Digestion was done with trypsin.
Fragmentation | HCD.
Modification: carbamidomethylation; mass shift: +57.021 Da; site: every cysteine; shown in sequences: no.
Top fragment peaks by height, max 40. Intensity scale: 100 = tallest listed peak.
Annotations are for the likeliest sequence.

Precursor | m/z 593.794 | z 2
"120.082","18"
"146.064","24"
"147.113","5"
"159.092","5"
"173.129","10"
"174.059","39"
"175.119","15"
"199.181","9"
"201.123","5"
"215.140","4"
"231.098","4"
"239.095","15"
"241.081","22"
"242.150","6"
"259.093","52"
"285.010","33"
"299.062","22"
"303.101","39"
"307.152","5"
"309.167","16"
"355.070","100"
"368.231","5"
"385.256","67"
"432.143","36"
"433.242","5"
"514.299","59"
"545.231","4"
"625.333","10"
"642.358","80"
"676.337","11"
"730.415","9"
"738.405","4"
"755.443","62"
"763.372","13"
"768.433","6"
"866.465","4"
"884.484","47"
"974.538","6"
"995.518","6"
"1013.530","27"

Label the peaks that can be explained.
175.119 = y1 +R, 385.256 = y3 +PL, 514.299 = y4 +E, 642.358 = y5 +Q, 755.443 = y6 +L, 884.484 = y7 +E, 1013.530 = y8 +E, 174.059 = b1 +(ac)-M, 303.101 = b2 +E, 432.143 = b3 +E, 545.231 = b4 +L, 368.231 = y3-17, 625.333 = y5-17, 995.518 = y8-18, 146.064 = a1, 231.098 = int EE-28, 241.081 = int EE-18, 242.150 = int LQ, 259.093 = int EE

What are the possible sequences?
(ac)-MEELQEPLR (confidence 99%)